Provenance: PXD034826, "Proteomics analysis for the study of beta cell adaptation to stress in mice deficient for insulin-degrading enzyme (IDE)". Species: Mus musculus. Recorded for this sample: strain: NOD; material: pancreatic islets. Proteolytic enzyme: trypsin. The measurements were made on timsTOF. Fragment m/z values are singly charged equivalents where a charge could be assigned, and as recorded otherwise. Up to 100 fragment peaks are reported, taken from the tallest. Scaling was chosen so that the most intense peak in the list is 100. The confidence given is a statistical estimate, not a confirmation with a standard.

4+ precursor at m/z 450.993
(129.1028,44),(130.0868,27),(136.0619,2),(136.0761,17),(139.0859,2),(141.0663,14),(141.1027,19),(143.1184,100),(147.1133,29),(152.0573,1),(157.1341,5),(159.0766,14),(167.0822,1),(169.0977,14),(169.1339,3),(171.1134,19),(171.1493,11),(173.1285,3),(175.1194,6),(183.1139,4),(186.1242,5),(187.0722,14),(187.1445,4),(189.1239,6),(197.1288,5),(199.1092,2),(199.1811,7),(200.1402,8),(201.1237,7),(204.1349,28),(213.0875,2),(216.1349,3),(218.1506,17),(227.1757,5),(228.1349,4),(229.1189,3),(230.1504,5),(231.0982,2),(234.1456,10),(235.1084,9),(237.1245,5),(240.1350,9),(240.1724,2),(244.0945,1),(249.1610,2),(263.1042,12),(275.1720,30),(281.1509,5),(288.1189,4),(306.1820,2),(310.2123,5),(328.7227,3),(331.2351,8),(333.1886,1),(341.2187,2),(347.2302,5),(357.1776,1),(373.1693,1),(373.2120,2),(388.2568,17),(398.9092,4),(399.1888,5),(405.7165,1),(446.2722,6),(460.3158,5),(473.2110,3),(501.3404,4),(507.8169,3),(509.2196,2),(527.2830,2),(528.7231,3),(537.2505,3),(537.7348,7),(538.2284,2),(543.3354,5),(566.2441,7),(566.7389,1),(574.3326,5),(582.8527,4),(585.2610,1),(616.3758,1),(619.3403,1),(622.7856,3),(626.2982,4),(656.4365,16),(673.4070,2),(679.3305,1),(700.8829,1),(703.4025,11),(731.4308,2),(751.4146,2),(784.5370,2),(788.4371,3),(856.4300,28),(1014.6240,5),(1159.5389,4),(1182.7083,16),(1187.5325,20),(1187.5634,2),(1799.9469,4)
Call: [Carbamidomethyl]-LGETYKDHENIIIAK
Posterior probability: 0.35
Runners-up: LGETYKDH[Carbamidomethyl]ENIIIAK, probability 0.20; LGETYK[Carbamidomethyl]DHENIIIAK, probability 0.05; LGETYKD[Carbamidomethyl]HENIIIAK, probability 0.05
The site of the modification is ambiguous.
What each peak is for the first candidate:
y1	147.1133
y2	218.1506
y3	331.2351
b1	171.1134
b2	228.1349
b3	357.1776
b10++	622.7856
b11++	679.3305
y1-H2O	129.1028
y1-NH3	130.0868
y2-NH3	201.1237
a1	143.1184
a2	200.1402
internal GET	288.1189
internal NII	341.2187
immonium Y	136.0761